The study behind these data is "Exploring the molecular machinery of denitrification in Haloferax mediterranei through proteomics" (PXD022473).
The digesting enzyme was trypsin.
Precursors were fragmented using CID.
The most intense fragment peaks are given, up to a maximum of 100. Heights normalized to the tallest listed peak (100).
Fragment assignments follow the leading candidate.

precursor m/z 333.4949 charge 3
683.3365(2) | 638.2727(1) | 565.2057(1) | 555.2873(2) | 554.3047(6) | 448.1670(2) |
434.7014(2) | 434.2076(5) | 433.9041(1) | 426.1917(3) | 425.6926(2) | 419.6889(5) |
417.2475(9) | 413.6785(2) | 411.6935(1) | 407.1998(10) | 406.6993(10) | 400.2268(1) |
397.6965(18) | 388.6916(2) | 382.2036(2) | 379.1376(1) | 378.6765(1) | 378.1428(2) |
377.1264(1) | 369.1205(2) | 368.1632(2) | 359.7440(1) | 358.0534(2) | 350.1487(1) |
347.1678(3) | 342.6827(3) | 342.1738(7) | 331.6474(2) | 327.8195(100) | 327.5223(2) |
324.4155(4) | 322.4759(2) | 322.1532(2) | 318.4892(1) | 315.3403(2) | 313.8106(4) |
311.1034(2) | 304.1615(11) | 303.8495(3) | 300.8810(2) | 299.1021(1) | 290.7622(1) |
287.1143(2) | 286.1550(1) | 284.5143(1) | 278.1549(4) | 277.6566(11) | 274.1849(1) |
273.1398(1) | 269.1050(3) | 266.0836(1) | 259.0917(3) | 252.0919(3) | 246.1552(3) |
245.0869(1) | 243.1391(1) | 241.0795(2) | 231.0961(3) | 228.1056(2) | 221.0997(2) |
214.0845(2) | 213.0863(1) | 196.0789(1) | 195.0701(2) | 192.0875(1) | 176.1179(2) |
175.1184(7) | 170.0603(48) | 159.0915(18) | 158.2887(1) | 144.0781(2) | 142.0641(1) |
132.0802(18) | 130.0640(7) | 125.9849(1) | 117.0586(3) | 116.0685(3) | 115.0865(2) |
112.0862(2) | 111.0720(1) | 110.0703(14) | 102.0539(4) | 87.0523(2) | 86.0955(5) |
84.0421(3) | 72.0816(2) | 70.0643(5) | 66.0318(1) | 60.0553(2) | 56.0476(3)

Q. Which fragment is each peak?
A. y1+ +R at 175.1184 | y2+ +E at 304.1615 | y3+ +L at 417.2475 | y4+ +H at 554.3047 | y4++ at 277.6566 | y5+ +E at 683.3365 | y5++ at 342.1738 | y6++ +E at 406.6993 | y2-H2O+ at 286.1550 | y3-NH3+ at 400.2268 | y6-H2O++ at 397.6965 | parent-NH3+++ at 327.8195 | internal-EE-CO at 231.0961 | internal-EE at 259.0917 | Imm-L/I at 86.0955 | Imm-E at 102.0539 | Imm-H at 110.0703 | Imm-R-NH3 at 112.0862 | Imm-W at 159.0915 | Imm-H M+1 at 111.0720 | y6++ M+1 at 407.1998

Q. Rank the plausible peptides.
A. WEEHLER
Match probability: 0.99

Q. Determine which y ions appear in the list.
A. y1, y2, y3, y4, y5 and y6.

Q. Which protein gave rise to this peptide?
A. Isocitrate lyase (aceA, I3R6B1), residues 181 to 187; it is shared, with other genes numbering 1.

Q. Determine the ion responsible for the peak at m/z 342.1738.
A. m/z 342.1738: y5++, the last 5 residues (EHLER), charge 2+.